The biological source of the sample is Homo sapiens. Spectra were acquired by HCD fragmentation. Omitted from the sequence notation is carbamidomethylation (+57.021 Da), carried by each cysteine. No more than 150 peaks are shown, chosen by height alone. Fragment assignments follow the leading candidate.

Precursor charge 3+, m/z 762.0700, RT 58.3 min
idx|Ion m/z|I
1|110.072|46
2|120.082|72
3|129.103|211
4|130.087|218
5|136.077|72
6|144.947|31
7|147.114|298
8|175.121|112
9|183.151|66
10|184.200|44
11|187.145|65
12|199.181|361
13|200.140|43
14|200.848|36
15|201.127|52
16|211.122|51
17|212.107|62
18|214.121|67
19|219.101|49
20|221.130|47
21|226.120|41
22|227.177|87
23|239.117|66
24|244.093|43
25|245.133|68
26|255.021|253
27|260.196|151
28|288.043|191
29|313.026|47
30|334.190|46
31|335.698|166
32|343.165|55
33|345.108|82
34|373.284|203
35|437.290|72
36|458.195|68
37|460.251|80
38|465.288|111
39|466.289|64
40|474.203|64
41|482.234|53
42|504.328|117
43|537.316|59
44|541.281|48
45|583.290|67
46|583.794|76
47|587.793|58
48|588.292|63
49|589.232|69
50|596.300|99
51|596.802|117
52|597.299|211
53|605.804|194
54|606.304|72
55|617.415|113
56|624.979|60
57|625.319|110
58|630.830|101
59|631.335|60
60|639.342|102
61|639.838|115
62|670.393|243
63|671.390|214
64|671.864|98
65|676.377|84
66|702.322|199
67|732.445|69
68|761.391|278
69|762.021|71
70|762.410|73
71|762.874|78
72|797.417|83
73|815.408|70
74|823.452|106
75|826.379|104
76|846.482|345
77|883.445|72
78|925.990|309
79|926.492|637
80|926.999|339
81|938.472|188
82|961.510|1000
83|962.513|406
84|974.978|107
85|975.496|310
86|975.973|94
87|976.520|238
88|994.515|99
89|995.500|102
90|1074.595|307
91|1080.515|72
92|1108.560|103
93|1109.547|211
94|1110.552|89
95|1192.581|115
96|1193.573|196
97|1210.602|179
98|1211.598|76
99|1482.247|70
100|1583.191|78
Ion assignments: y1+ 147.114 | y2+ 260.196 | y3+ 373.284 | y3++ 187.145 | y4+ 504.328 | y5+ 617.415 | y6+ 732.445 | y7+ 846.482 | y8+ 961.510 | y9+ 1074.595 | y15++ 926.492 | b7+ 994.515 | b8+ 1109.547 | b9+ 1210.602 | b9++ 605.804 | y1-H2O+ 129.103 | y1-NH3+ 130.087 | b7-H2O+ 976.520 | b9-H2O+ 1192.581 | b9-NH3+ 1193.573 | b9-H2O++ 596.802 | b9-NH3++ 597.299 | int(LI-CO) 199.181 | int(LI) 227.177 | int(IM) 245.133 | int(LDN) 343.165 | int(DND) 345.108 | int(NDIM) 474.203 | imm(H) 110.072 | imm(Y) 136.077 | b9++ iso1 606.304 | y15++ iso1 926.999 | y8+ iso1 962.513 | b8+ iso1 1110.552 | b9+ iso1 1211.598
Best candidate: [Acetyl]-RHPKYNRDTLDNDIMLIK
Confidence: 0.99
Other possibilities: none in contention
Mods: acetylation on the N-terminus
Elemental formula: C99H162N30O30S
Precursor error: +3.8 ppm
Explained intensity: 53%
Bonds covered: 12 of 17
Source protein: Trypsin-3 (PRSS3, P35030)
Protein's organism: Homo sapiens
Neutral mass: 2283.188 Da